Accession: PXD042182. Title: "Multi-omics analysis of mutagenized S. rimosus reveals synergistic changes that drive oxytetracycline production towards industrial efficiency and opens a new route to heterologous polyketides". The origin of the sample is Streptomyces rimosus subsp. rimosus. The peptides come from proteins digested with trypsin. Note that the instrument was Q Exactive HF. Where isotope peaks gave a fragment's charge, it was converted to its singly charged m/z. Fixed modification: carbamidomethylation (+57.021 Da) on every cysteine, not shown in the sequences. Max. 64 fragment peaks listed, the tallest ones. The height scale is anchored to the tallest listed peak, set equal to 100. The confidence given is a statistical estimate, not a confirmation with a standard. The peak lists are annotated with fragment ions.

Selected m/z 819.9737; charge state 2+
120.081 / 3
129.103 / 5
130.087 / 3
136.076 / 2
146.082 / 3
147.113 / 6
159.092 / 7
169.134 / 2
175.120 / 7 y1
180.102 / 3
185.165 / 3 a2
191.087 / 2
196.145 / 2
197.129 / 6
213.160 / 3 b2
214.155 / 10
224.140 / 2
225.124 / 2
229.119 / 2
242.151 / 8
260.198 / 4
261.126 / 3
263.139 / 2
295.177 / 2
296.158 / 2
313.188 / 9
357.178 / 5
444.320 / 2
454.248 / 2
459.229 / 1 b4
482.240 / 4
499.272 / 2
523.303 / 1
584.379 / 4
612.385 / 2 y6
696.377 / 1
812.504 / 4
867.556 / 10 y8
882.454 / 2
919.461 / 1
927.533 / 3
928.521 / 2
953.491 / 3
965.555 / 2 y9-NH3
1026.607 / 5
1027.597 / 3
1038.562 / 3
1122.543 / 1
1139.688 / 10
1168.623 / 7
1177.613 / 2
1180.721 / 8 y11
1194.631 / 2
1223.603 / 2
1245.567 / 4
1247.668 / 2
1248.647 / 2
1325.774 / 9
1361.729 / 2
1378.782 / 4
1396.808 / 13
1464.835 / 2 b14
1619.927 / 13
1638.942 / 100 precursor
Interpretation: LVMDVVDRVPGLAVR
Chance of being right: 0.90
Modified residues: none; Monoisotopic mass: 1637.9287 Da; Share of listed intensity explained: 40%; Backbone bonds with an ion: 5 of 14; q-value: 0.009; Taxon: Streptomyces rimosus